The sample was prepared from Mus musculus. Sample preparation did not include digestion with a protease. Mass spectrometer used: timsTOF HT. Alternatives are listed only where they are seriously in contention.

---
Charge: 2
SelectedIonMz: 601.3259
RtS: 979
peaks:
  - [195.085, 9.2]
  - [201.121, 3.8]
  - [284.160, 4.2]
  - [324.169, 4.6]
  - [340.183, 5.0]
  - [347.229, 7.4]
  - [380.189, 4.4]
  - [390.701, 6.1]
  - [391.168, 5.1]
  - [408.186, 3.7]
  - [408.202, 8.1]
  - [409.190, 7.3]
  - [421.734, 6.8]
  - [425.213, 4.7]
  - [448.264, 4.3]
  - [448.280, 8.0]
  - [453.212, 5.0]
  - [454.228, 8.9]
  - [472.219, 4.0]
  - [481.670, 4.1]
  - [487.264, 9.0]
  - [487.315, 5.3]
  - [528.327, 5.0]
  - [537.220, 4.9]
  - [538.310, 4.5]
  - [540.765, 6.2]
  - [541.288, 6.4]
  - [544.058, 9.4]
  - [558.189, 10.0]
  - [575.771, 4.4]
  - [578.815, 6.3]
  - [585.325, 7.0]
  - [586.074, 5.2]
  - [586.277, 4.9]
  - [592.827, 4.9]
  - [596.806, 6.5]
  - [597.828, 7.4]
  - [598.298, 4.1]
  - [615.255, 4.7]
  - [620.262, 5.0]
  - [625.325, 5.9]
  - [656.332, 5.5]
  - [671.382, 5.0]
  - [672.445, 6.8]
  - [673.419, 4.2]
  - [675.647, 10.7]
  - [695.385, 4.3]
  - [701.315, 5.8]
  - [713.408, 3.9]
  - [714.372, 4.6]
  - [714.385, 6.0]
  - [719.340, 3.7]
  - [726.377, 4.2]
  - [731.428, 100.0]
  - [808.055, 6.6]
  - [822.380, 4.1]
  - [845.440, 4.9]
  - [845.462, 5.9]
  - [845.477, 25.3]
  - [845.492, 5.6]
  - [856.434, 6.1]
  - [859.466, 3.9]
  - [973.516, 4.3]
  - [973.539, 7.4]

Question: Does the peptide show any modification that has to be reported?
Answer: Negative.

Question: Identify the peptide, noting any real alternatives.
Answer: {"EVQNPSVTSKI": 0.99}

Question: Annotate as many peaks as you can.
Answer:
* 347.229 = y3+
* 448.280 = y4+
* 731.428 = y7+
* 845.477 = y8+
* 973.539 = y9+
* 487.264 = y9++
* 713.408 = y7-H2O+
* 453.212 = b4-H2O+
* 201.121 = a2+
* 284.160 = int PSV